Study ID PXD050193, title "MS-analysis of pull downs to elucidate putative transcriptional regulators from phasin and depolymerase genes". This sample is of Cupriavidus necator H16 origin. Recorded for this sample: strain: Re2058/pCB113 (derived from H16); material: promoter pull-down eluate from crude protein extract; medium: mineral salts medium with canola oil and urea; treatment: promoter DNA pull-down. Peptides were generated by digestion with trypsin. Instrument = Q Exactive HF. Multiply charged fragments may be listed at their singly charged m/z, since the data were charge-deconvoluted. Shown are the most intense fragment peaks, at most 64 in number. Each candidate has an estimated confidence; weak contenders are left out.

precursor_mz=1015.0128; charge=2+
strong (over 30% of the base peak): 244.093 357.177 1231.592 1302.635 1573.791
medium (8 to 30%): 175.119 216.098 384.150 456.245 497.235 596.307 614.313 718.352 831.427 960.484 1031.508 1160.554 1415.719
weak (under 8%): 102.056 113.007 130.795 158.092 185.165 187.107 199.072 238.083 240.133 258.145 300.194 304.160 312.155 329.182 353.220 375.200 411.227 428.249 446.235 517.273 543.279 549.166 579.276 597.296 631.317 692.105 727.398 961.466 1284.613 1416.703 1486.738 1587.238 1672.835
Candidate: [+57.0215]-GELVSAIAAEAELSNAAAER, probability 60%; alternatively GE[+57.0215]LVSAIAAEAELSNAAAER, probability 10%; alternatively something else, probability 30%
The site of the modification is ambiguous.
Measured neutral mass: 2028.011 Da
Fragment annotation, taking the likeliest candidate: Imm-E (102.056) | y1-NH3 (158.092) | y1 (175.119) | int VS (187.107) | a2 (216.098) | int VSA-H2O (240.133) | b2 (244.093) | int VSA (258.145) | int LVS (300.194) | y2 (304.160) | a3 (329.182) | b3 (357.177) | y3 (375.200) | a4 (428.249) | y4 (446.235) | b4 (456.245) | y5 (517.273) | b5 (543.279) | b6-H2O (596.307) | b6 (614.313) | y6 (631.317) | y7 (718.352) | b7 (727.398) | y8 (831.427) | y9 (960.484) | y10 (1031.508) | y11 (1160.554) | y12 (1231.592) | y13-H2O (1284.613) | y13 (1302.635) | y14 (1415.719) | y15 (1486.738) | y16 (1573.791) | y17 (1672.835)